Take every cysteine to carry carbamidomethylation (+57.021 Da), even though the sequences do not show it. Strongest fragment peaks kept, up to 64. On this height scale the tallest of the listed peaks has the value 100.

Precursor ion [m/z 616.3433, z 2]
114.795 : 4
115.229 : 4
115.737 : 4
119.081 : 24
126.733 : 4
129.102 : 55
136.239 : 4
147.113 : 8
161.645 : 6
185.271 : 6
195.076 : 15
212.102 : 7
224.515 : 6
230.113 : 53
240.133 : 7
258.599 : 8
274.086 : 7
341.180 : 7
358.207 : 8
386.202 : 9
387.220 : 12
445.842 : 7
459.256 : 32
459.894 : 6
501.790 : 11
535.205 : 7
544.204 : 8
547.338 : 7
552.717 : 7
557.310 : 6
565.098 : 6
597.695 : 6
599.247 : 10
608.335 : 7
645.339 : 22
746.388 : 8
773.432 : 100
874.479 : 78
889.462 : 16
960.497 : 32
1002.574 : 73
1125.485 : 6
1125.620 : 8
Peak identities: 129.102: y1-H2O, 147.113: y1, 212.102: b2-H2O, 230.113: b2, 341.180: b3-NH3, 358.207: b3, 387.220: y6++, 459.256: b4, 501.790: y8++, 547.338: y4, 557.310: y9-NH3++, 773.432: y6, 874.479: y7, 1002.574: y8
Hits: {"TQKTPELMRK": 0.99}
Modifications: none | Elemental formula: C52H94N16O16S | Calculated mass: 1230.6754 Da | Precursor mass error: -2.8 ppm | Backbone bonds with an ion: 5 of 9 | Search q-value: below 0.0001 | Protein match: Leucine dehydrogenase (Fjoh_2201, A5FHT8) | Protein positions: 128-137 | Taxon: Flavobacterium johnsoniae | Residues the ladder does not order: T1-Q2, P5-E6, L7-R9

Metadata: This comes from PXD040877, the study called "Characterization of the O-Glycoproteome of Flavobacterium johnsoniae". Origin (species): Flavobacterium johnsoniae UW101. Conditions of this sample: strain: UW101; extract: SDS-PAGE gel bands, trypsin digest. Digestion of the proteins employed trypsin. Source instrument: Orbitrap Fusion Lumos.